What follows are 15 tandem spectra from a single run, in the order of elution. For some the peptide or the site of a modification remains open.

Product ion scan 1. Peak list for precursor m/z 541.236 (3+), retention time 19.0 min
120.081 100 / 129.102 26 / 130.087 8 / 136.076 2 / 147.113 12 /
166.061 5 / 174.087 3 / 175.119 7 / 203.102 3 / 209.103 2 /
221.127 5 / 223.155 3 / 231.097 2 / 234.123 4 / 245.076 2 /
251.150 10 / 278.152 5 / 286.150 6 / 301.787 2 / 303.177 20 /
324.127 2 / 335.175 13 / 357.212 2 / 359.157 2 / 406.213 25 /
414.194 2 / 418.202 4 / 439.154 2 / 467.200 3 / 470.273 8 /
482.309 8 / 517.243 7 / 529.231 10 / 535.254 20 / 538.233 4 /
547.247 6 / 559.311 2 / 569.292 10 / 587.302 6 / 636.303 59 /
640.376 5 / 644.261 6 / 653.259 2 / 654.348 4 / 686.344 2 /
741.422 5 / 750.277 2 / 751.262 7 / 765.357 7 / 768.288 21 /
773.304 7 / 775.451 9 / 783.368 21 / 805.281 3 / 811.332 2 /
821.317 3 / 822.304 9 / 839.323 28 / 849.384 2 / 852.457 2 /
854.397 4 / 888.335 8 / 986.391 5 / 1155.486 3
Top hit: KIDETFDED[Dehydrated]EDQR, 85%
Monoisotopic mass: 1620.6904 Da
Ions assigned: immonium F = 120.081; y1 = 175.119; y2-NH3 = 286.150; y2 = 303.177; b3 = 357.212; y3 = 418.202; y4-H2O = 529.231; b9++ = 538.233; y4 = 547.247; a5 = 559.311; b5-H2O = 569.292; b5 = 587.302; y5 = 644.261; y6 = 773.304; y7 = 888.335

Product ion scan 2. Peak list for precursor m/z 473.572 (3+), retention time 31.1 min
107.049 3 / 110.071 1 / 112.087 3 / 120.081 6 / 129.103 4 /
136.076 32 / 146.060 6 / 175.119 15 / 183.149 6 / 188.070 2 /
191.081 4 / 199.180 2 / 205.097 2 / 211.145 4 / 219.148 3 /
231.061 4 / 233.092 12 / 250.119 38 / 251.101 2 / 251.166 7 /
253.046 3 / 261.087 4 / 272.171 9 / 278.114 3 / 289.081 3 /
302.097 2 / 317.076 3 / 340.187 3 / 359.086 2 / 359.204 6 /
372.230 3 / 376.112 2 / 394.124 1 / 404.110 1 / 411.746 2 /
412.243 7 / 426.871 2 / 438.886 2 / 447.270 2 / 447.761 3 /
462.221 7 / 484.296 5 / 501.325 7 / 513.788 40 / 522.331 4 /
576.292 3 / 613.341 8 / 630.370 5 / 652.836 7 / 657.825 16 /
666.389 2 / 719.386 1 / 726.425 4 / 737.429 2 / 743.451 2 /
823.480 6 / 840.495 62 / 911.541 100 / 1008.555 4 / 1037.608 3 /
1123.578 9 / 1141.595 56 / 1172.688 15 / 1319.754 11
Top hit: NYDDAPLEGIRR, 99%
Monoisotopic mass: 1417.6950 Da
Ions assigned: immonium R-NH3 = 112.087; immonium Y = 136.076; y1 = 175.119; int. PL-CO = 183.149; int. PL = 211.145; int. DD = 231.061; a2 = 250.119; y4++ = 251.166; b2-NH3 = 261.087; b2 = 278.114; int. DDA = 302.097; int. PLE = 340.187; y6++ = 372.230; b3-NH3 = 376.112; int. YDD = 394.124; y7-H2O++ = 411.746; y7-NH3++ = 412.243; y8-H2O++ = 447.270; y8-NH3++ = 447.761; y4-NH3 = 484.296; y4 = 501.325; y9++ = 513.788; y5-NH3 = 613.341; y5 = 630.370; y11++ = 652.836; int. PLEGIR = 666.389; y6-NH3 = 726.425; y6 = 743.451; y7-NH3 = 823.480; y8 = 911.541; y9-H2O = 1008.555; y10-H2O = 1123.578; y10 = 1141.595

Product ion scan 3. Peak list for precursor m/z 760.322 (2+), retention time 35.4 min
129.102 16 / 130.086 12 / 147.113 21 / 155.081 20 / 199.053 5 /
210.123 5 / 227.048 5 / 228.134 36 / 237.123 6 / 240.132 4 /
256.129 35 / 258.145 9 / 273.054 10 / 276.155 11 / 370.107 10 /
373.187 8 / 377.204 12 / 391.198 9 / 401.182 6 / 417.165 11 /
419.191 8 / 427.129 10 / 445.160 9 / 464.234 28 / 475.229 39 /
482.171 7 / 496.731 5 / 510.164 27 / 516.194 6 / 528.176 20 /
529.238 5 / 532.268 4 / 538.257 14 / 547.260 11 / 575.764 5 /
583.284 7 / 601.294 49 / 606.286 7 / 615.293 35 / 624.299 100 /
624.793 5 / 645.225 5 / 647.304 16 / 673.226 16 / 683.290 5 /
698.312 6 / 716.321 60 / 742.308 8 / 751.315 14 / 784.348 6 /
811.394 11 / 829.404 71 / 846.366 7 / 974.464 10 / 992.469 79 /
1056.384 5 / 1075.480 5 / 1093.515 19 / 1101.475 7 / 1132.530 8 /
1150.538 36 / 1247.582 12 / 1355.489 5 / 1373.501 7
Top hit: C[Pyro-carbamidomethyl]EPGTYLDHSTEK, 75%
Ions assigned: y1-H2O = 129.102; y1-NH3 = 130.086; y1 = 147.113; int. PG = 155.081; int. PGT = 256.129; y2-H2O = 258.145; b2 = 273.054; y2 = 276.155; b3 = 370.107; y3 = 377.204; int. PGTY = 419.191; b4 = 427.129; y4 = 464.234; b5-H2O = 510.164; b5 = 528.176; int. YLDH = 529.238; y9-H2O++ = 538.257; y9++ = 547.260; y5-H2O = 583.284; y5 = 601.294; y11-H2O++ = 615.293; y11++ = 624.299; int. PGTYLD = 647.304; b6-H2O = 673.226; y6-H2O = 698.312; y6 = 716.321; precursor-H2O++ = 751.315; y7-H2O = 811.394; y7 = 829.404; y8-H2O = 974.464; y8 = 992.469; y9 = 1093.515; y10-H2O = 1132.530; y10 = 1150.538; y11 = 1247.582

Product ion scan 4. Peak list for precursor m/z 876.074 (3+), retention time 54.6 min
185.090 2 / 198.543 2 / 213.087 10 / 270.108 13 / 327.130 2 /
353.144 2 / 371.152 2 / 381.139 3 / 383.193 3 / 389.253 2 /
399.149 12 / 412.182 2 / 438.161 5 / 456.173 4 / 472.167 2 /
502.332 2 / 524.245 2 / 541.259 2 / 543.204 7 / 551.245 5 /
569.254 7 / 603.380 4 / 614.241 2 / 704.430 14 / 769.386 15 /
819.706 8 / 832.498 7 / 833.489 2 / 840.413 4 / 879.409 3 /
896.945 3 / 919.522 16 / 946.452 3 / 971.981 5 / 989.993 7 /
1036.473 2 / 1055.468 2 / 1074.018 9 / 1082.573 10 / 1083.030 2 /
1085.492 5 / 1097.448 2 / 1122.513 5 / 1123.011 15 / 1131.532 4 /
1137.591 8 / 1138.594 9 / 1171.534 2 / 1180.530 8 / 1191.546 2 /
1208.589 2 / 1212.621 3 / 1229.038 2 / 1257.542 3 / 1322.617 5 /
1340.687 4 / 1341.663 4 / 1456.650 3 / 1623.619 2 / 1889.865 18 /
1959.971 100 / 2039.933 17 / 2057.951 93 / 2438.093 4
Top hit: LGPDGEPAPRT[Phospho]DEEYSQTTLTLR, 85%
Monoisotopic mass: 2625.1960 Da
Ions assigned: int. PD-CO = 185.090; int. PD = 213.087; int. GPD = 270.108; int. GPDG = 327.130; b4 = 383.193; y3 = 389.253; int. PDGE = 399.149; y4 = 502.332; a6 = 541.259; b6-H2O = 551.245; b6 = 569.254; y5 = 603.380; y6 = 704.430; y7 = 832.498; y8 = 919.522; y9 = 1082.573; y18-NH3++ = 1085.492; y19++ = 1122.513; b11 = 1171.534; y11 = 1340.687; y15 = 1889.865; y17-H3PO4 = 1959.971; y17-H2O = 2039.933; y17 = 2057.951; y21-H2O = 2438.093

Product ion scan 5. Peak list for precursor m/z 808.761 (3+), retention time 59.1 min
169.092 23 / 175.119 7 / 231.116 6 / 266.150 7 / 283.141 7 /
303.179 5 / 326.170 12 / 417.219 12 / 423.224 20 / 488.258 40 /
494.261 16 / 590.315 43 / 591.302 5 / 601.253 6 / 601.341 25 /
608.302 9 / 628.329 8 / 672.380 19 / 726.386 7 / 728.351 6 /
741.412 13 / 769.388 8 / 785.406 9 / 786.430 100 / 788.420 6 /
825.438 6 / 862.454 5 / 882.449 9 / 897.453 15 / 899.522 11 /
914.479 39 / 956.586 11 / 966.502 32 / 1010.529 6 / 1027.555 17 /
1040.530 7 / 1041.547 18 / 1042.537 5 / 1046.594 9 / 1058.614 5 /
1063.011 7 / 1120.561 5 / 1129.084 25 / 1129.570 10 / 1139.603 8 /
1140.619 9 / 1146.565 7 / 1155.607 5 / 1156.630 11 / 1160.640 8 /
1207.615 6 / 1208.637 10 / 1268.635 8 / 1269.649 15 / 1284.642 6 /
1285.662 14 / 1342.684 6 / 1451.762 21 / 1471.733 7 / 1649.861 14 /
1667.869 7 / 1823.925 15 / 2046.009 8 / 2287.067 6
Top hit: KEIEQLGNQVEQLQNAIANQR selected as M+1, 99%
Monoisotopic mass: 2422.2564 Da
Ions assigned: y1 = 175.119; y2 = 303.179; y3 = 417.219; y4 = 488.258; y5 = 601.341; b5 = 628.329; y6 = 672.380; b6 = 741.412; y7-NH3 = 769.388; y7 = 786.430; y8-NH3 = 897.453; y8 = 914.479; y9-NH3 = 1010.529; y9 = 1027.555; b9 = 1040.530; b10 = 1139.603; y10 = 1155.607; b11 = 1268.635; b11 isotope = 1269.649; y11 = 1284.642

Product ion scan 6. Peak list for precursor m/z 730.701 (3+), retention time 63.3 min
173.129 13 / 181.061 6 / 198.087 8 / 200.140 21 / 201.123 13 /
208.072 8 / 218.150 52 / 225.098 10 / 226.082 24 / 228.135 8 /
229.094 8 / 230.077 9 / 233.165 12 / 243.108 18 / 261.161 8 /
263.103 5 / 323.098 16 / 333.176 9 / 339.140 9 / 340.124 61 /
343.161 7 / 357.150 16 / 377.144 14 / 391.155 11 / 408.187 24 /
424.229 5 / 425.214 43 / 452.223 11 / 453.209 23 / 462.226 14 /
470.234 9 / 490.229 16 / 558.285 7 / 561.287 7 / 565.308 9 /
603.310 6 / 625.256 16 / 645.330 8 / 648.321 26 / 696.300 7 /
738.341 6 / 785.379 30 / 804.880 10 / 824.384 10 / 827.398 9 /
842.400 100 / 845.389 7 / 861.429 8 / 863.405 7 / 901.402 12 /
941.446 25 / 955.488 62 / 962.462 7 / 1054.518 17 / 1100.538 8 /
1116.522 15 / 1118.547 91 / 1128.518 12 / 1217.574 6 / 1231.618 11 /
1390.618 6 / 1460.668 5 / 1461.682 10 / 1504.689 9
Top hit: QNNILFDNIYIGHSVEDAK, 99%
Monoisotopic mass: 2189.0753 Da
Ions assigned: y2-H2O = 200.140; y2-NH3 = 201.123; y2 = 218.150; b2-H2O = 225.098; b2-NH3 = 226.082; int. NI = 228.135; int. NN = 229.094; int. DN = 230.077; int. LF-CO = 233.165; b2 = 243.108; int. LF = 261.161; int. FD = 263.103; y3 = 333.176; b3-H2O = 339.140; b3-NH3 = 340.124; int. DNI = 343.161; b3 = 357.150; int. FDN = 377.144; b4-H2O = 452.223; b4-NH3 = 453.209; b4 = 470.234; int. LFDN = 490.229; y5 = 561.287; b5-H2O = 565.308; y6 = 648.321; y7 = 785.379; y8-H2O = 824.384; b7-H2O = 827.398; y8 = 842.400; b8-H2O = 941.446; y9 = 955.488; b9-H2O = 1054.518; y10-H2O = 1100.538; y10 = 1118.547; y11 = 1231.618

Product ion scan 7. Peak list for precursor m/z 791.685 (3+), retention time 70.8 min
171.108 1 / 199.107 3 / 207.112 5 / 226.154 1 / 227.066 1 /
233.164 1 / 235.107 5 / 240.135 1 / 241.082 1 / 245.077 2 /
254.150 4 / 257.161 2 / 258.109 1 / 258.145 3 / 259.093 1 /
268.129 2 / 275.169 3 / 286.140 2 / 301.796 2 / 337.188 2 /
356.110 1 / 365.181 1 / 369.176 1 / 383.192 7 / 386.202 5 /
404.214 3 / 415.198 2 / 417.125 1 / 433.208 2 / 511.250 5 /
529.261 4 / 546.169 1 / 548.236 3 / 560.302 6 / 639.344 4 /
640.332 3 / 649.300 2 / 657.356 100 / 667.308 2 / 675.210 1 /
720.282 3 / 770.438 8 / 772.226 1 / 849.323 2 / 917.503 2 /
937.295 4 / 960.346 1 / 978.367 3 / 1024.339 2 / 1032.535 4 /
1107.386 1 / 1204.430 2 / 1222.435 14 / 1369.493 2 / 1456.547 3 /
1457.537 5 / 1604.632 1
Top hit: AYPTSFN[Deamidated]GDEEEDFIPGVEQK, 90%
Monoisotopic mass: 2372.0332 Da
Ions assigned: int. PT = 199.107; a2 = 207.112; int. DE-H2O = 227.066; b2 = 235.107; int. EE-H2O = 241.082; int. DE = 245.077; int. PGV = 254.150; y2-H2O = 257.161; int. EQ = 258.109; y2-NH3 = 258.145; int. EE = 259.093; int. PTS-H2O = 268.129; y2 = 275.169; int. PTS = 286.140; int. PGVE = 383.192; y3-H2O = 386.202; y3 = 404.214; b4-H2O = 415.198; int. N[Deamidated]GDE = 417.125; b4 = 433.208; int. PGVEQ = 511.250; int. PTSFN[Deamidated] = 548.236; y5 = 560.302; y6-H2O = 639.344; y6-NH3 = 640.332; b6-H2O = 649.300; y6 = 657.356; b6 = 667.308; y7 = 770.438; y8 = 917.503; y9 = 1032.535; b13 = 1456.547

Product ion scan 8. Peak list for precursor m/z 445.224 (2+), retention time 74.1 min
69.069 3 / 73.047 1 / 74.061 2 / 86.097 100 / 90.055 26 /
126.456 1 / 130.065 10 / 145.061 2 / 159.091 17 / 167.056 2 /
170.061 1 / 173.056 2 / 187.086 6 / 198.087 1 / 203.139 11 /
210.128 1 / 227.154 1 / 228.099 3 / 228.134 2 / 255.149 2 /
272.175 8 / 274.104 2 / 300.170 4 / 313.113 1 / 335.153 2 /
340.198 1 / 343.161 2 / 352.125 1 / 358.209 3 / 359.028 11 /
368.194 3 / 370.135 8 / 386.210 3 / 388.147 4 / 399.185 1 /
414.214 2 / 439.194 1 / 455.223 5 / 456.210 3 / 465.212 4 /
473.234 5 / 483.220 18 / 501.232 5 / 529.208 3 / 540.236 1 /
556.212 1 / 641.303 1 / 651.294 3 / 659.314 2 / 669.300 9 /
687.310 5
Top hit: DGTGGIWIA, 99%
Monoisotopic mass: 888.4341 Da
Ions assigned: immonium T = 74.061; immonium L/I = 86.097; y1 = 90.055; a2 = 145.061; immonium W = 159.091; b2 = 173.056; y2 = 203.139; int. GGI = 228.134; int. IW-CO = 272.175; b3 = 274.104; int. IW = 300.170; b4-H2O = 313.113; b5-H2O = 370.135; b5 = 388.147; int. GGIW = 414.214; a6 = 473.234; b6-H2O = 483.220; b6 = 501.232; a7 = 659.314; b7-H2O = 669.300; b7 = 687.310

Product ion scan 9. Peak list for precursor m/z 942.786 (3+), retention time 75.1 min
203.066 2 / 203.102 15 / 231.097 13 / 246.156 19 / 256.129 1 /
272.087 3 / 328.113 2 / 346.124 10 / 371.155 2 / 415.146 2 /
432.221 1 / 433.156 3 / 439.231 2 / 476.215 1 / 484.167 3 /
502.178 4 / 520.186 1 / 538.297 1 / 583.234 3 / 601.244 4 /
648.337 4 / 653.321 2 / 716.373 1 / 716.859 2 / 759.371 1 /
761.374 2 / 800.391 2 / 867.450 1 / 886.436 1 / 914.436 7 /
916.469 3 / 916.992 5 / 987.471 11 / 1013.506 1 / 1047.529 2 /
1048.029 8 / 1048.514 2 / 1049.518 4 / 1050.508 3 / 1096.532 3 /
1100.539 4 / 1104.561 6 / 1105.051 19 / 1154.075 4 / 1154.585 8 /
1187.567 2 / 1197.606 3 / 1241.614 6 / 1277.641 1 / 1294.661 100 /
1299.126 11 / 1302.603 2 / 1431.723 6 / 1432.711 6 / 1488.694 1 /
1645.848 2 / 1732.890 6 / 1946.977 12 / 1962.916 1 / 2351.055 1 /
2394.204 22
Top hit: TEDSSVNFDVSTLHPPLPEISEADAR, 99%
Monoisotopic mass: 2825.3355 Da
Ions assigned: int. DS = 203.066; a2 = 203.102; b2 = 231.097; y2 = 246.156; b3-H2O = 328.113; b3 = 346.124; b4-H2O = 415.146; y4 = 432.221; b4 = 433.156; int. STLH = 439.231; int. VNFD = 476.215; b5-H2O = 502.178; b5 = 520.186; b6-H2O = 601.244; y13++ = 716.373; y7 = 761.374; y17++ = 916.469; y9 = 987.471; y19++ = 1047.529; y10 = 1100.539; y20++ = 1104.561; y21++ = 1154.075; y21++ isotope = 1154.585; y11 = 1197.606; y12-NH3 = 1277.641; y12 = 1294.661; y13 = 1431.723; y15 = 1645.848; y16 = 1732.890; y18 = 1946.977; y22 = 2394.204

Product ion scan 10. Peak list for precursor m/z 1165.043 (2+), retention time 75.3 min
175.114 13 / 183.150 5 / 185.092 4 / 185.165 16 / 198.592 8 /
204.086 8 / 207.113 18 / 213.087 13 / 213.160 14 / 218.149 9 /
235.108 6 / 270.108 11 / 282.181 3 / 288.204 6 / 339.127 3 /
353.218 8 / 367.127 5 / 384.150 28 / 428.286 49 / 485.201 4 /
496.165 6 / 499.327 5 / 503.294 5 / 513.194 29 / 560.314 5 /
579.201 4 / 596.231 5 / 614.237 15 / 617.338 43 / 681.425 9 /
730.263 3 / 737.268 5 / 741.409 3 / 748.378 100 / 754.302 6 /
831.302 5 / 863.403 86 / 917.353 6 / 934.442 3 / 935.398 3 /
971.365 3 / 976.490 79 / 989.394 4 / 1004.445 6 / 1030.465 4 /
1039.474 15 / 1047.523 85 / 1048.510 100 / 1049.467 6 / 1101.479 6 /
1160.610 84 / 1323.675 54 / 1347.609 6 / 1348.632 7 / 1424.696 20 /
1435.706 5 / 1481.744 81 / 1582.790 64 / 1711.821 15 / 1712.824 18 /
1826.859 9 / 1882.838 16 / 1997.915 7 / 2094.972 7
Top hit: SFPDGNETGTYLALDMGGTNLR, 99%
Monoisotopic mass: 2328.0692 Da
Ions assigned: int. PD-CO = 185.092; a2 = 207.113; int. PD = 213.087; b2 = 235.108; int. PDG = 270.108; y2 = 288.204; int. PDGN = 384.150; y4 = 503.294; int. PDGNE = 513.194; y5 = 560.314; y6 = 617.338; b7-NH3 = 730.263; y7 = 748.378; y8 = 863.403; y9 = 976.490; b10-NH3 = 989.394; y20-NH3++ = 1039.474; y10 = 1047.523; y11 = 1160.610; y12 = 1323.675; y14 = 1481.744; y15 = 1582.790; y16 = 1711.821; y16 isotope = 1712.824; y19 = 1997.915; y20 = 2094.972

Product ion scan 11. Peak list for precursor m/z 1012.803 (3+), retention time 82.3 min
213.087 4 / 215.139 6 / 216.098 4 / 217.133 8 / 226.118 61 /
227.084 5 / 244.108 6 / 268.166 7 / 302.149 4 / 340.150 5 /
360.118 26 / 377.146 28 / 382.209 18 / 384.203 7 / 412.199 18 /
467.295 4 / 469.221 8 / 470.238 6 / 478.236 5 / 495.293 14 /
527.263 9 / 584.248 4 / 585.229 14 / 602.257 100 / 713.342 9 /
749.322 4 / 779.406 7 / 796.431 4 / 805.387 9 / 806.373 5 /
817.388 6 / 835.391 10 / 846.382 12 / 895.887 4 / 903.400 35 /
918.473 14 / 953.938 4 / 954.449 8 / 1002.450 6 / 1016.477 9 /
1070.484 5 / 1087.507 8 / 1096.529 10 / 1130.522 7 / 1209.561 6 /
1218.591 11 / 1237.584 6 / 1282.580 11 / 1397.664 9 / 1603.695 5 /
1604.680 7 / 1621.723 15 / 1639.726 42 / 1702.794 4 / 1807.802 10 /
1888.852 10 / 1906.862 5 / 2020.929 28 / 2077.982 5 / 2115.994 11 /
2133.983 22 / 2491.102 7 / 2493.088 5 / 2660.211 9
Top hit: ELDPDHKPDFTNTEPAVNIGPFPQWGD, 90%
Monoisotopic mass: 3035.3937 Da
Ions assigned: int. DP = 213.087; a2 = 215.139; int. TN = 216.098; int. PQ = 226.118; int. WG = 244.108; int. PAV = 268.166; int. GPF = 302.149; b3-H2O = 340.150; y3 = 377.146; int. PAVN = 382.209; int. PQW = 412.199; int. PQWG = 469.221; int. PFPQ = 470.238; int. PDHK = 478.236; int. PAVNI = 495.293; y5-H2O = 584.248; y5-NH3 = 585.229; y5 = 602.257; int. PFPQWG = 713.342; y6 = 749.322; b7-H2O = 817.388; b7 = 835.391; y7 = 846.382; b16-NH3++ = 895.887; y8 = 903.400; b17++ = 953.938; b18-NH3++ = 1002.450; y9 = 1016.477; b20-NH3++ = 1087.507; y10 = 1130.522; b22-NH3++ = 1209.561; y23-H2O++ = 1282.580; y13 = 1397.664; b14-H2O = 1621.723; b14 = 1639.726; b16 = 1807.802; b17-H2O = 1888.852; b17 = 1906.862; b18 = 2020.929; b19-H2O = 2115.994; b19 = 2133.983; b24 = 2660.211

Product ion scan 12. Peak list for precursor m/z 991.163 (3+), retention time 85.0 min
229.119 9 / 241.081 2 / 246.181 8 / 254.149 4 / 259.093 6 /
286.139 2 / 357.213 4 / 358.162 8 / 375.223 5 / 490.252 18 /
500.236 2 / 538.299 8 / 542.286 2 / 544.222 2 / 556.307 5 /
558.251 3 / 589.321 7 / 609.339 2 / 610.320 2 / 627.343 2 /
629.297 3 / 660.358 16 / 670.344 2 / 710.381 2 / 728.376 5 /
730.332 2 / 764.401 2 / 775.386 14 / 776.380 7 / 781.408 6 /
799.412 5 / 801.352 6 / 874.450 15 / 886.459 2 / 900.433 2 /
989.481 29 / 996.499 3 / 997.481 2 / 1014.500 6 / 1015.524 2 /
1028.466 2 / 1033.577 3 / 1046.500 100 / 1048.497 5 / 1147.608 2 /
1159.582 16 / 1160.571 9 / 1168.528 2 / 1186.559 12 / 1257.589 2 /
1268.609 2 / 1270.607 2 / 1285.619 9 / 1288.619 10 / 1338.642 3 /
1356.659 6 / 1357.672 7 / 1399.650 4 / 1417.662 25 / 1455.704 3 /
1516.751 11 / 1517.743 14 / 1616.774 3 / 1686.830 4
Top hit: ATVNGIATASGAN[Deamidated]GVAVVEEIGDVDAVDEVK, 90%
Monoisotopic mass: 2970.4670 Da
Ions assigned: int. VE = 229.119; int. EE-H2O = 241.081; y2 = 246.181; b3-H2O = 254.149; int. EE = 259.093; int. IGD = 286.139; y3-H2O = 357.213; int. VEE = 358.162; y3 = 375.223; y4 = 490.252; b6-H2O = 538.299; b6 = 556.307; y5 = 589.321; b7-H2O = 609.339; b7-NH3 = 610.320; b7 = 627.343; y6 = 660.358; b8-H2O = 710.381; y7 = 775.386; b9-H2O = 781.408; y15-H2O++ = 799.412; y8 = 874.450; b10 = 886.459; y9 = 989.481; b12-H2O = 996.499; b12-NH3 = 997.481; y10 = 1046.500; y11 = 1159.582; b14 = 1186.559; b15-NH3 = 1268.609; y12-H2O = 1270.607; b15 = 1285.619; y12 = 1288.619; b16-H2O = 1338.642; b16 = 1356.659; b16 isotope = 1357.672; y13-H2O = 1399.650; y13 = 1417.662; y14 = 1516.751; y14 isotope = 1517.743; y16 = 1686.830

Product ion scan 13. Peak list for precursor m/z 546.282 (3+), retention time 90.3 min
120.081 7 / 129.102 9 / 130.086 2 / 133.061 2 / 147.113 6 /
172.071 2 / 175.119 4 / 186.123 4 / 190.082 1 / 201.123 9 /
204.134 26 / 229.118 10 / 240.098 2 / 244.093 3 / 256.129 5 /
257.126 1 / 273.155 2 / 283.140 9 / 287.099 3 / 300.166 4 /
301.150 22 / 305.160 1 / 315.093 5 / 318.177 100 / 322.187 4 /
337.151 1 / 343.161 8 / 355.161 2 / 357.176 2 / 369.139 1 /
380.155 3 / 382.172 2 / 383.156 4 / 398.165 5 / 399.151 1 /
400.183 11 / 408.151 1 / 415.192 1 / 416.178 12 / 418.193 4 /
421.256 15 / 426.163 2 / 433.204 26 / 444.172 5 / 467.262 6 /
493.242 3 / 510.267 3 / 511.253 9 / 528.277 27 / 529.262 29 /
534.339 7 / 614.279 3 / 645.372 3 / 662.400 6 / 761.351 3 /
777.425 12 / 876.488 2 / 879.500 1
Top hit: DLQQEFVDQIVFR, 99%
Monoisotopic mass: 1635.8257 Da
Ions assigned: immonium F = 120.081; y1 = 175.119; a2 = 201.123; b2 = 229.118; y2-NH3 = 305.160; y2 = 322.187; b3 = 357.176; y3 = 421.256; y4 = 534.339; b5 = 614.279; y5-NH3 = 645.372; y5 = 662.400; b6 = 761.351; y6 = 777.425; y7 = 876.488

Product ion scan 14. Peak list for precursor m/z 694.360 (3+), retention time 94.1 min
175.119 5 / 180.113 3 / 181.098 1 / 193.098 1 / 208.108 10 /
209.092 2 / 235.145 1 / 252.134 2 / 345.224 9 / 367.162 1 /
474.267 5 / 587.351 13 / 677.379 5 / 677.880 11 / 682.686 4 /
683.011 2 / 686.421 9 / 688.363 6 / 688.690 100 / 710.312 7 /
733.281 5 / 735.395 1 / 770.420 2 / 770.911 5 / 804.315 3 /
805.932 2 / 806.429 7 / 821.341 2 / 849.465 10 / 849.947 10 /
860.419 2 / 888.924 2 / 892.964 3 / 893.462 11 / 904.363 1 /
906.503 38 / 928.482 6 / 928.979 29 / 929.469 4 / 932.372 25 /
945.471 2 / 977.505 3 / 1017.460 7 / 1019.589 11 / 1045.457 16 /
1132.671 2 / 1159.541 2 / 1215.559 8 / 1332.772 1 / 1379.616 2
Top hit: QPASSAADAQLLGYVLEGIR with a sodium ion in place of a proton (+21.982 Da) (unlocalised), 90%
Ions assigned: y1 = 175.119; b2-H2O = 208.108; b2-NH3 = 209.092; y3 = 345.224; b4-NH3 = 367.162; y4 = 474.267; y5 = 587.351; y6 = 686.421; precursor-H2O+++ = 688.363; precursor-NH3+++ = 688.690; b8-NH3 = 733.281; b9-NH3 = 804.315; y15++ = 805.932; b9 = 821.341; y17++ = 892.964; y8 = 906.503; y18++ = 928.482; b10-NH3 = 932.372; y9 = 1019.589; b11-NH3 = 1045.457; y10 = 1132.671; b13-NH3 = 1215.559

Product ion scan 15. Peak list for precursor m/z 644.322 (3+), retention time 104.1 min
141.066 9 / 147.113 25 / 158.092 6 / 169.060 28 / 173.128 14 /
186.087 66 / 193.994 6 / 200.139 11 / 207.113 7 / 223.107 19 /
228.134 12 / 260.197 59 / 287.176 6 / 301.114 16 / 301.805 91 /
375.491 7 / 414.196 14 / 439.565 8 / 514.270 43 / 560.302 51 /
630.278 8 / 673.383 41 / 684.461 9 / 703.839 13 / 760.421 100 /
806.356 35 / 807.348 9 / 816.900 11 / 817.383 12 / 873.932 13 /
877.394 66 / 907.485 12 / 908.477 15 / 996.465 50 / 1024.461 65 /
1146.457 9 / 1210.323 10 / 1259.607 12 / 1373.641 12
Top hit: ANINIEEAFFSLANDIK plus a sodium ion in place of a proton (+21.982 Da), site not determined, 90%
Ions assigned: y1 = 147.113; a2 = 158.092; b2-NH3 = 169.060; b2 = 186.087; int. NI-CO = 200.139; int. NI = 228.134; y2 = 260.197; int. AND = 301.114; int. LAND = 414.196; y5 = 560.302; y6 = 673.383; y7 = 760.421; b7 = 806.356; y14++ = 816.900; b8 = 877.394; y8 = 907.485; b9 = 1024.461

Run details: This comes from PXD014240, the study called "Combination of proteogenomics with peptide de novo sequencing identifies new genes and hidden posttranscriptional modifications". Sample: Sordaria macrospora. The sample: strain: R19027 (wild type); genotype: wild type; genome: PRJNA391581; material: mycelium; time: 7 days; medium: BMM liquid medium; method: trypsin digestion, pH 8. Proteolytic enzyme: trypsin.